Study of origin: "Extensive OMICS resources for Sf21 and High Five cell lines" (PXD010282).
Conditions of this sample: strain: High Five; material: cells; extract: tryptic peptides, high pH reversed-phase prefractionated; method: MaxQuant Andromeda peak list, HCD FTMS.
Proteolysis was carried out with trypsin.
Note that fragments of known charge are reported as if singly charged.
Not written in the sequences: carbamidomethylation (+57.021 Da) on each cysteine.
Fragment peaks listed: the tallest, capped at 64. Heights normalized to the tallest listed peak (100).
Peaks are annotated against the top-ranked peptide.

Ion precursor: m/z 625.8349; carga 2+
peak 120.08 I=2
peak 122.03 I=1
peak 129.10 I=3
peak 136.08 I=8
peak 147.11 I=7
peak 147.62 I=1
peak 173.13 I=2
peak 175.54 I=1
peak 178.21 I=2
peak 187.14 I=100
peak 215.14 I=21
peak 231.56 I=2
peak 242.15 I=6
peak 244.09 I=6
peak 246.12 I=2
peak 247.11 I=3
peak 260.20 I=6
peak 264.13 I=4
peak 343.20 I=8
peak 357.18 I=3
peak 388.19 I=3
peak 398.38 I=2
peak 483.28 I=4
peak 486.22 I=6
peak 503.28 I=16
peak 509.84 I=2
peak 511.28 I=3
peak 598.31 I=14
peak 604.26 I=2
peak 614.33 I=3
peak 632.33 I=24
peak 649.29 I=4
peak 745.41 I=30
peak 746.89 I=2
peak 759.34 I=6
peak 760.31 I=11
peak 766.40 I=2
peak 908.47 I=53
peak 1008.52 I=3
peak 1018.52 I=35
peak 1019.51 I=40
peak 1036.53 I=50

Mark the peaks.
* 129.10 = y1-H2O
* 136.08 = immonium Y
* 147.11 = y1
* 187.14 = a2
* 215.14 = b2
* 242.15 = internal-IQ
* 244.09 = internal-EN
* 260.20 = y2
* 343.20 = b3
* 357.18 = internal-LEN
* 486.22 = internal-LENE
* 503.28 = y4
* 632.33 = y5
* 745.41 = y6
* 908.47 = y7
* 1018.52 = y8-H2O
* 1019.51 = y8-NH3
* 1036.53 = y8

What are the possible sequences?
TIQYLENEIK, 0.99

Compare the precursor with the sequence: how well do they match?
Calculation gives m/z 625.8350, hence an error of -0.1 ppm.